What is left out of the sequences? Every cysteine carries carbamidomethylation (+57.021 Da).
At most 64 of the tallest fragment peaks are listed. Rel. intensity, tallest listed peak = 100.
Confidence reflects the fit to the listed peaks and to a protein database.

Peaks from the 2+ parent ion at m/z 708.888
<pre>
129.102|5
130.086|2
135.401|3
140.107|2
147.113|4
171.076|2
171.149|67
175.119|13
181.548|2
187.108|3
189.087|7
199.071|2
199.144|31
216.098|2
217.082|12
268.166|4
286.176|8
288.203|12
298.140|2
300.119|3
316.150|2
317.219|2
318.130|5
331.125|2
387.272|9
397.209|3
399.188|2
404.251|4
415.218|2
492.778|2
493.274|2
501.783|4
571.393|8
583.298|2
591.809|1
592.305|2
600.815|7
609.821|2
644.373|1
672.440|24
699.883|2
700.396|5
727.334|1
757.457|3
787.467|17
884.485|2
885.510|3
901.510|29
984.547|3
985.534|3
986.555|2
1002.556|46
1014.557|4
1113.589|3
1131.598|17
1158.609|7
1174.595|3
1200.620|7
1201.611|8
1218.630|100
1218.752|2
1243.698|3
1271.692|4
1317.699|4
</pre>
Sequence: VVSETNDTK(prop)VLR
ID confidence: good
Molecular formula: C60H105N17O22; Calculated mass: 1415.7620 Da; Backbone bonds with an ion: 11 of 11; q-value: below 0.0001; Protein match: Keratin, type I cytoskeletal 18 (KRT18, P05783); Residues: 418-429; Order not fixed by the main ion series: none
Annotation:
ion	m/z
a2+	171.149
y1+	175.119
int VS	187.108
int SE-CO	189.087
int SE-H2O	199.071
b2+	199.144
int TN	216.098
int SE	217.082
b3-H2O+	268.166
b3+	286.176
y2+	288.203
int VSE-H2O	298.140
int SET-H2O	300.119
int VSE	316.150
int SET	318.130
int TND	331.125
y3+	387.272
b4-H2O+	397.209
b4+	415.218
y8-H2O++	492.778
y8-NH3++	493.274
y8++	501.783
y4+	571.393
y10-H2O++	600.815
y10++	609.821
y5+	672.440
p-H2O++	699.883
y6+	787.467
y7-NH3+	884.485
y7+	901.510
y8-H2O+	984.547
y8-NH3+	985.534
y8+	1002.556
y9-H2O+	1113.589
y9+	1131.598
y10-H2O+	1200.620
y10-NH3+	1201.611
y10+	1218.630
y11+	1317.699

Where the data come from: Species listed for the study: Escherichia coli and Homo sapiens. The sample: strain: A549; material: cells; treatment: 4% formaldehyde fixation; dose: 1 mM labeling reagent; time: 30 min labeling; medium: Ham's F-12K with 10% FBS. The proteins had been digested by trypsin. Spectra from Orbitrap Eclipse, fragmentation method HCD.